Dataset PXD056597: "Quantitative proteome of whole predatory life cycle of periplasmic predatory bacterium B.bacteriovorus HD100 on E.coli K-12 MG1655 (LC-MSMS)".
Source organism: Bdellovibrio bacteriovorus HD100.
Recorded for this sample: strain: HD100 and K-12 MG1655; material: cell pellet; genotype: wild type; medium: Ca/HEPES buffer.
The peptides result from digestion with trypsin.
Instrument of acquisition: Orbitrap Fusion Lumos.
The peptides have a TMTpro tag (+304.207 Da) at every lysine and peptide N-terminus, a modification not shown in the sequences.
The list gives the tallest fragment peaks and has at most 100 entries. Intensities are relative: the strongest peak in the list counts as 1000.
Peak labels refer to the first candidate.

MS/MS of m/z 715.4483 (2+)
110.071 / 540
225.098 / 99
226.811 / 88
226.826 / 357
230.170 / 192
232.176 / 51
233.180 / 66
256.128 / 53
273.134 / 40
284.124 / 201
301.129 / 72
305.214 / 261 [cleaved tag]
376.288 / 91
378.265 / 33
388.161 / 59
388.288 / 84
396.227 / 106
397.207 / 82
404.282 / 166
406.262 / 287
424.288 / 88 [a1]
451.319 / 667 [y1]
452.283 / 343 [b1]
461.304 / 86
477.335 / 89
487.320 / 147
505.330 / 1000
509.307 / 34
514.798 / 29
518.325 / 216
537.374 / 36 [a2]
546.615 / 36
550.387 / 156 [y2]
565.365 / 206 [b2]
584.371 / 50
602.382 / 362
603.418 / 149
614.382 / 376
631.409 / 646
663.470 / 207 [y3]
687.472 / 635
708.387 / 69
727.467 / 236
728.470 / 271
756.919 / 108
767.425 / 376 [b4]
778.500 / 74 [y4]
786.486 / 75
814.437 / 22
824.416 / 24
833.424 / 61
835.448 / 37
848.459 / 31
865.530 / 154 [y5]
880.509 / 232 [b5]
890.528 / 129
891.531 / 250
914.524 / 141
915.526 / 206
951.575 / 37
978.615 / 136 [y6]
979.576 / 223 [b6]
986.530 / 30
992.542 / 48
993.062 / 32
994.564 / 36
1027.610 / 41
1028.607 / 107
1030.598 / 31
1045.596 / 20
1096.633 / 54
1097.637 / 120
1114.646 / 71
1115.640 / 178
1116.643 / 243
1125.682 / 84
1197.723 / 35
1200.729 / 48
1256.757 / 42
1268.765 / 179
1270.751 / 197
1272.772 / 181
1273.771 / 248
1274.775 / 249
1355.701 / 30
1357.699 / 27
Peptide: FISDLVK
Posterior probability: 99%
Mods: only the fixed ones | Formula: C55[13C]14H114N10[15N]4O17 | Theoretical neutral mass: 1428.8837 Da | Bonds covered: 6 of 6 | Protein: histidine kinase (ragB, Q6MHZ1) | Residues: 323-329 | Neutral mass: 1428.882 Da
Further peaks fit a co-eluting peptide: VGGLPGELSHYIYK, 3+, precursor 714.41. Ions: b2 461.304, b3 518.325, y2 614.382, b4 631.409, y3 727.467, y4 890.528, b7 914.524, b8 1027.610, b9 1114.646